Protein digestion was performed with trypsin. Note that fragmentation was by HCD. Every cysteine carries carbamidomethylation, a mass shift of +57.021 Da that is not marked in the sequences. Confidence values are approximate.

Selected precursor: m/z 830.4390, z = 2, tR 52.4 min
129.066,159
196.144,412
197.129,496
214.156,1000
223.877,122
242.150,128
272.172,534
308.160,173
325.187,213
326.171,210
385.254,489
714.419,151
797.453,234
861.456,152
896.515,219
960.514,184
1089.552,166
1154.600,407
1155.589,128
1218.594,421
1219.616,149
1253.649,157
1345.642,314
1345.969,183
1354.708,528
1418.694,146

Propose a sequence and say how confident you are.
QITVEEVM[Oxidation]LTDIPR (secure, 99%)

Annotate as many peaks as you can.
[(214.156, "a2+"), (242.150, "b2+"), (272.172, "y2+"), (325.187, "b3-H2O+"), (326.171, "b3-NH3+"), (385.254, "y3+"), (714.419, "y6+"), (797.453, "y7-CH4SO+"), (861.456, "y7+"), (896.515, "y8-CH4SO+"), (960.514, "y8+"), (1089.552, "y9+"), (1154.600, "y10-CH4SO+"), (1218.594, "y10+"), (1354.708, "y12-CH4SO+"), (1418.694, "y12+")]

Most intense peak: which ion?
You are looking at a2+ at m/z 214.156, which corresponds to the first 2 residues (QI), charge 1+, minus CO.

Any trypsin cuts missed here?
Count: 0.

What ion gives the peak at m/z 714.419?
Identity of m/z 714.419: y6+ - the last 6 residues (LTDIPR), charge 1+.

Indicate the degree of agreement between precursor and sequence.
That is an error of +5.1 ppm, since the calculated m/z is 830.4347.